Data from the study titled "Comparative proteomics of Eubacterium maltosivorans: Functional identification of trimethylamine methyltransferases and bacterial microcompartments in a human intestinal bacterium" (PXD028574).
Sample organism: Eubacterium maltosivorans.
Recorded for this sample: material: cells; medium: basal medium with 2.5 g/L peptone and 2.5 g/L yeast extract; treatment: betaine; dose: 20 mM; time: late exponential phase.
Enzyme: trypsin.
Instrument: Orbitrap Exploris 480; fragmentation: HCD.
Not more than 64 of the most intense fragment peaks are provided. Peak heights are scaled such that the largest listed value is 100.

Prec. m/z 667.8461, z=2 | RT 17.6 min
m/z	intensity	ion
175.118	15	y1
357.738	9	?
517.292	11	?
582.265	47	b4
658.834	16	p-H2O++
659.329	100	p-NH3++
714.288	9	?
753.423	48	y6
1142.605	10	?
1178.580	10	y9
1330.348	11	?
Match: RFYDKYVSTR
Reliability: 0.90
Mods: none | Molecular formula: C61H91N17O17 | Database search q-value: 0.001 | Protein match: Trimethylamine methyltransferase (CPZ25_013865, A0A4P9C9U6) | Taxon: Eubacterium maltosivorans | Order taken from the database: F2-D4, K5-T9